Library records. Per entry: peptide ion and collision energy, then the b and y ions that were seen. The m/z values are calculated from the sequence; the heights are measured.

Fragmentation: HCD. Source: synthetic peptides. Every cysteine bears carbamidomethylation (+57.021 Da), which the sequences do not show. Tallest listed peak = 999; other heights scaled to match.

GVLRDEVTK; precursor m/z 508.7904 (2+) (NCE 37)
147.113 320 y1
157.097 60 b2
248.160 310 y2
270.181 10 b3
335.680 10 b6++
347.229 30 y3
426.282 60 b4
430.745 20 y7++
435.738 20 b8++
476.271 30 y4
541.309 160 b5
591.298 20 y5
670.352 999 b6
747.400 20 y6
769.420 400 b7
860.484 70 y7
870.468 120 b8

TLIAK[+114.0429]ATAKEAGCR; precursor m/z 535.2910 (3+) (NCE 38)
175.119 220 y1
215.139 529 b2
392.171 90 y3
446.719 50 y8++
463.208 370 y4
482.237 120 y9++
592.251 340 y5
603.306 460 y10++
638.825 589 y11++
695.367 300 y12++
720.346 320 y6
791.383 360 y7
892.431 769 y8
963.468 999 y9
1205.606 120 y10
1276.643 50 y11

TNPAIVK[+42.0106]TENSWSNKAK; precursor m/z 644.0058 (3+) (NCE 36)
147.113 999 y1
216.098 979 b2
218.150 120 y2
313.151 130 b3
460.288 390 y4
547.320 679 y5
667.839 170 y11++
717.373 260 y12++
733.399 460 y6
820.431 160 y7
857.960 160 y15++
934.474 390 y8
1063.517 440 y9
1164.564 769 y10
1334.670 420 y11
1433.738 130 y12

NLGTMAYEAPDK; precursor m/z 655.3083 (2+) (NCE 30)
147.113 50 y1
228.134 450 b2
262.140 30 y2
285.156 80 b3
359.193 509 y3
386.203 80 b4
430.230 300 y4
559.272 130 y5
722.336 230 y6
793.373 360 y7
924.413 310 y8
1025.461 190 y9
1082.482 999 y10

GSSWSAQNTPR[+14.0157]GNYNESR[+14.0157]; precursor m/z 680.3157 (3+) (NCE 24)
418.172 10 b4
505.204 10 b5
560.778 110 y9++
611.302 80 y10++
668.324 220 y11++
732.353 250 y12++
767.871 370 y13++
811.388 999 y14++
904.427 150 y15++
947.943 50 y16++